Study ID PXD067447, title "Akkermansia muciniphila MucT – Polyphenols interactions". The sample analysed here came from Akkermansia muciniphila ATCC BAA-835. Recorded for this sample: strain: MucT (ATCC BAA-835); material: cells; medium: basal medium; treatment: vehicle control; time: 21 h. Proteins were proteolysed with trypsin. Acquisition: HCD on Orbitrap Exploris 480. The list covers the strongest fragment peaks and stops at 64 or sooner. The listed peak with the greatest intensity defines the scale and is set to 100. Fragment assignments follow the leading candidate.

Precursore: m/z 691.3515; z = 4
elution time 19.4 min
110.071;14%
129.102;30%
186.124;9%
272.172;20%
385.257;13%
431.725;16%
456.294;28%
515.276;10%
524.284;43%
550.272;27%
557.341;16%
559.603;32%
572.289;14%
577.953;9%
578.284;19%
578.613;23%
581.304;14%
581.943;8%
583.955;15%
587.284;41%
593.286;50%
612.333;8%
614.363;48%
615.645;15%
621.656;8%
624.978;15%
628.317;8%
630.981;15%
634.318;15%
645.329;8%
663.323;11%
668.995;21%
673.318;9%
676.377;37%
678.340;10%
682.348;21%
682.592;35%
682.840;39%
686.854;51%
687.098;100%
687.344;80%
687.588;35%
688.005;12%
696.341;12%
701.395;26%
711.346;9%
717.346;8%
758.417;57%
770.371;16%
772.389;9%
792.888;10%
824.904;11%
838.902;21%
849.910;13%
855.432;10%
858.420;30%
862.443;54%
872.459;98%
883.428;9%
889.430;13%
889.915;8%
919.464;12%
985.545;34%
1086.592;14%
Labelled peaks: y(2) (272.172); y(3) (385.257); y(4) (456.294); y(5) (557.341); y(6) (614.363); y(7) (701.395); y(8) (758.417); y(9) (872.459); y(10) (985.545); y(11) (1086.592); y(12)^2+ (612.333); y(16)^2+ (858.420); y(18)^3+ (634.318); y(20)^3+ (696.341); b(5) (676.377); b(7) (862.443); b(7)^2+ (431.725); b(8) (919.464); b(9)^2+ (524.284); b(10)^2+ (581.304); b(11)^2+ (645.329); b(13)^2+ (770.371); b(14)^2+ (838.902); b(14)^3+ (559.603); b(15)^2+ (889.430); b(15)^3+ (593.286); b(16)^3+ (630.981); b(17)^3+ (668.995); b(18)^3+ (688.005); y(9)-NH3 (855.432); y(15)-NH3^2+ (792.888); y(16)-NH3^2+ (849.910); b(9)-H2O^2+ (515.276); prec-H2O^4+ (686.854); prec-NH3^4+ (687.098); GK internal (186.124); immonium H (110.071); prec-NH3^4+ iso1 (687.344)
Top candidate: LRYKDADGKNQFCHTLNGSGTALPR
ID confidence: 0.99
PTMs: none
Calculated monoisotopic mass: 2761.3718 Da
Error: +1.8 ppm
Explained intensity: 71%
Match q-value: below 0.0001
Source protein: Serine--tRNA ligase (serS, B2UPP6)
Residues: 366-390